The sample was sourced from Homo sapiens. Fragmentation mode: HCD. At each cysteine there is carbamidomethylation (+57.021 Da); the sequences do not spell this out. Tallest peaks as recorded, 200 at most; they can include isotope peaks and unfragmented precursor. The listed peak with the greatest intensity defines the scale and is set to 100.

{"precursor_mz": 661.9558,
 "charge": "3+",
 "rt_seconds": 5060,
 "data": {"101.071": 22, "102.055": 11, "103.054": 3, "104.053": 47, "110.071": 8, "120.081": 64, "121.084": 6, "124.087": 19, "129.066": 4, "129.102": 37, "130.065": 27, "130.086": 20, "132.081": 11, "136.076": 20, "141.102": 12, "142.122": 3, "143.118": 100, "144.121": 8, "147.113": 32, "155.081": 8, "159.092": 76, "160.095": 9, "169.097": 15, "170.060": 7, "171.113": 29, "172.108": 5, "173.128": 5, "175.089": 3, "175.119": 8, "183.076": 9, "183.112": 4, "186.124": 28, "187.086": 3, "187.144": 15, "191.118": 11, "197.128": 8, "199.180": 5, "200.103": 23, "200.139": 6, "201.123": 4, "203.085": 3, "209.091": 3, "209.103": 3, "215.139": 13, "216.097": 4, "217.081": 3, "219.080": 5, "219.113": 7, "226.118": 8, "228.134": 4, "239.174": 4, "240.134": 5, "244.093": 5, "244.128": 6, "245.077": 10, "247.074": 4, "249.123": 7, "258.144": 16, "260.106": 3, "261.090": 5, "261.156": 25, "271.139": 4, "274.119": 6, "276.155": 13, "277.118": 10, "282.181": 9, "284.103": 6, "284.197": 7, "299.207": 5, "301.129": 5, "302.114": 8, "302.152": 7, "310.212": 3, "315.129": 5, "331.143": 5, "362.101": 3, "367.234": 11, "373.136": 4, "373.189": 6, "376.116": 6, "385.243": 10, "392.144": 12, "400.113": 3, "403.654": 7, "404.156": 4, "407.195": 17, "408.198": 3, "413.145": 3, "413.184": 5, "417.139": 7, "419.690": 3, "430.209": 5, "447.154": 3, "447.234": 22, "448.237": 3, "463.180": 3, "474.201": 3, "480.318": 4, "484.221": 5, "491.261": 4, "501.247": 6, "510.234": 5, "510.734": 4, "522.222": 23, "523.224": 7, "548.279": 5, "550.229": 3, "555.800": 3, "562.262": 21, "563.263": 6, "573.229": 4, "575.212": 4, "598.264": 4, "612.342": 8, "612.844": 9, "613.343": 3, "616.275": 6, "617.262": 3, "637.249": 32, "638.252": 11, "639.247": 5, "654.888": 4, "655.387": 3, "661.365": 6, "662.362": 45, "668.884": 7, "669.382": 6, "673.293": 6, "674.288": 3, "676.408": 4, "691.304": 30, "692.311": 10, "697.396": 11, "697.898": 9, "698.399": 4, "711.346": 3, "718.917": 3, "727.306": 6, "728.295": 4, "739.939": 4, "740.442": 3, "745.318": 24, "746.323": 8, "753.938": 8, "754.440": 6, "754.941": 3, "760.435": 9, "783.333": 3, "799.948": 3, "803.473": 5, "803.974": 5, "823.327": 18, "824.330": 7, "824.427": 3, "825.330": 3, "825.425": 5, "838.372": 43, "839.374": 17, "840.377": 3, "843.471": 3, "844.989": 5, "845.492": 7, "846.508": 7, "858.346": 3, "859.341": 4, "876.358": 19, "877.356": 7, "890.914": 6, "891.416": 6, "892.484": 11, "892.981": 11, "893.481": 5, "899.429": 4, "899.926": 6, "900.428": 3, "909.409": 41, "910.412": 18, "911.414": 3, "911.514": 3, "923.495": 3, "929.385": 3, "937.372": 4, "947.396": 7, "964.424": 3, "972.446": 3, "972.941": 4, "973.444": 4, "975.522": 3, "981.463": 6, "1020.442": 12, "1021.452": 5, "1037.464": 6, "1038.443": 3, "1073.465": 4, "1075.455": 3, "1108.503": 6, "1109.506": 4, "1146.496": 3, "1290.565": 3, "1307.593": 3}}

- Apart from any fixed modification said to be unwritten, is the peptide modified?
  No reportable modification.

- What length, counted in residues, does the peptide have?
  A total of 17 residues.

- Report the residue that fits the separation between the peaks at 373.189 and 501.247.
  For a gap of 128.058, the match is glutamine (Q), with residue mass 128.059.

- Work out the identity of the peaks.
  y1 +K (147.113); y2 +N (261.156); y3 +W (447.234); y4 +D (562.262); y5 +E (691.304); y6 +F (838.372); y6++ (419.690); y7 +A (909.409); y8 +Q (1037.464); y9 +A (1108.503); b2 +LG (171.113); b3 +M (302.152); b4 +A (373.189); b5 +Q (501.247); b6 +D (616.275); b7 +E (745.318); b8 +M (876.358); b9 +A (947.396); b10 +Q (1075.455); b11 +A (1146.496); y1-H2O (129.102); y1-NH3 (130.086); y2-NH3 (244.128); y3-NH3 (430.209); y5-H2O (673.293); y8-NH3 (1020.442); y8-H2O++ (510.234); b5-NH3 (484.221); b6-H2O (598.264); b7-H2O (727.306); b7-NH3 (728.295); b8-H2O (858.346); b9-H2O (929.385); a2 (143.118); AQ-CO internal (172.108); MA-CO internal (175.089); AF-CO internal (191.118); AQ internal (200.103); MA internal (203.085); QD-CO internal (216.097); DE-CO internal (217.081); AF internal (219.113); QD internal (244.093); DE internal (245.077); FE-CO internal (249.123); GMA internal (260.106); EM internal (261.090); AQA internal (271.139); DW-CO internal (274.119); FE internal (277.118); WN internal (301.129); DW internal (302.114); AQD internal (315.129); MAQ internal (331.143); QDE internal (373.136); DEM internal (376.116); FED internal (392.144); DEMA internal (447.154); AFED internal (463.180); Imm-Q (101.071); Imm-E (102.055); Imm-M (104.053); Imm-F (120.081); Imm-W (159.092); Imm-F isotope (121.084); a2 isotope (144.121); Imm-W isotope (160.095); y3 isotope (448.237); y8-H2O++ isotope (510.734); y4 isotope (563.263); y5 isotope (692.311); b7 isotope (746.323); y6 isotope (839.374); y6 2nd isotope (840.377); b8 isotope (877.356); y7 isotope (910.412); y7 2nd isotope (911.414); y8-NH3 isotope (1021.452); y9 isotope (1109.506)

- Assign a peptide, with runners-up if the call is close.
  {"LGMAQDEMAQAFEDWNK": "99%"}

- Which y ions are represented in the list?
  y1, y2, y3, y4, y5, y6, y7, y8 and y9.

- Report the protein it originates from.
  6-phosphogluconate dehydrogenase, decarboxylating (PGD, P52209), residues 209 to 225.